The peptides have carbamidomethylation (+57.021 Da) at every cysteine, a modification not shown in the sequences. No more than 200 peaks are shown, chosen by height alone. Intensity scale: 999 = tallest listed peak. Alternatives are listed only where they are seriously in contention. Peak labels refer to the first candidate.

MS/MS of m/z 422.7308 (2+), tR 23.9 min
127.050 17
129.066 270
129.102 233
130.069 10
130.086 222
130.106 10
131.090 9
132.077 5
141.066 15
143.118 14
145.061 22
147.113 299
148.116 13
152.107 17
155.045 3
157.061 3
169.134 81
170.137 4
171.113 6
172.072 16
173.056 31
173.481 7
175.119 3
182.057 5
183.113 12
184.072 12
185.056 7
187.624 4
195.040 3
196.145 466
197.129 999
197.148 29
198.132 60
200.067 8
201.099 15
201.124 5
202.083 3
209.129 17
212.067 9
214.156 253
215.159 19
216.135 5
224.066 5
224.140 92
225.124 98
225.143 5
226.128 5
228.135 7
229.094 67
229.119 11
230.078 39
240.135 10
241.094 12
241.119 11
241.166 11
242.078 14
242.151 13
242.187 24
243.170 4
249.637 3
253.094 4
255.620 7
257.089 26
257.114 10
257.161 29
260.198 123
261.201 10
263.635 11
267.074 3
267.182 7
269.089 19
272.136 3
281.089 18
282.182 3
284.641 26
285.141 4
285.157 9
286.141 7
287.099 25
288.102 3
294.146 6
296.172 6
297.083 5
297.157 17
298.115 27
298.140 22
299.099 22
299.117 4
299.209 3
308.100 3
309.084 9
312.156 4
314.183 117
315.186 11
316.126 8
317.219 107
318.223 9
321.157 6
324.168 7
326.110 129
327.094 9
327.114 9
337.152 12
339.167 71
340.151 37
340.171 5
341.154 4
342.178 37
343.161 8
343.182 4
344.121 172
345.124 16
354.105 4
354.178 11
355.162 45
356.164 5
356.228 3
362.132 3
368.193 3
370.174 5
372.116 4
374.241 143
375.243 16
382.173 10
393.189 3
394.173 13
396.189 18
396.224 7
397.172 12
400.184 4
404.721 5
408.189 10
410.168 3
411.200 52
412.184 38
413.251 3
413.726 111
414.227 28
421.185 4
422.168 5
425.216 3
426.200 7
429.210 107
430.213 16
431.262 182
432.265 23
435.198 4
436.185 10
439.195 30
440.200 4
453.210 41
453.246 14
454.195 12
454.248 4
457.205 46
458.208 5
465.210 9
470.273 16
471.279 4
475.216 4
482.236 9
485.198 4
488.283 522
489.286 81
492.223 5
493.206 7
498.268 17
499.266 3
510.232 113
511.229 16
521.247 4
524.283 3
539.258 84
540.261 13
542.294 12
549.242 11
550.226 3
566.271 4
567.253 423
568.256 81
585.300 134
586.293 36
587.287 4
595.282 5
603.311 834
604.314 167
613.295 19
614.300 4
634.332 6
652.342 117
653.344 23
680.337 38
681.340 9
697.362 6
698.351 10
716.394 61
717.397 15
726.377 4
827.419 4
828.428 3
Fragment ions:
129.066,b2+
129.102,y1-H2O+
130.069,b2+ iso1
130.086,y1-NH3+
130.106,y1-H2O+ iso1
131.090,y1-NH3+ iso1
147.113,y1+
148.116,y1+ iso1
228.135,b3+
230.078,internal GDG
242.187,y2-H2O+
243.170,y2-NH3+
257.161,a4+
260.198,y2+
261.201,y2+ iso1
285.157,b4+
382.173,b5-H2O+
400.184,b5+
413.726,parent-H2O++
414.227,parent-H2O++ iso1
429.210,a6+
430.213,a6+ iso1
439.195,b6-H2O+
440.200,b6-H2O+ iso1
457.205,b6+
458.208,b6+ iso1
542.294,y5-H2O+
567.253,b7-H2O+
568.256,b7-H2O+ iso1
680.337,b8-H2O+
681.340,b8-H2O+ iso1
698.351,b8+
716.394,y7+
717.397,y7+ iso1
Top hit: AGVGDGQLK
How sure: 70%
Close rivals: GAEVNQVK (5%)
Different peptides fit this precursor.
Neutral mass: 843.447 Da

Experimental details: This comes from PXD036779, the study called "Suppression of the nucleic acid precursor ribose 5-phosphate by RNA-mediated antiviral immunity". This sample is of Homo sapiens origin. GFP-Trap capture from RIPA lysates; TCEP/CAA reduction-alkylation, trypsin digestion; nanoLC on Acclaim PepMap C18 (50 cm), 98 min gradient; Orbitrap Fusion Tribrid, DDA; Byonic search for phosphosites. Sample details: strain: HEK293 (PKR suppressed); material: cells; time: 48 h after transfection; extract: GFP-Trap pull-down, tryptic digest. Peptides were generated by digestion with trypsin. Mass spectrometer used: Orbitrap Fusion.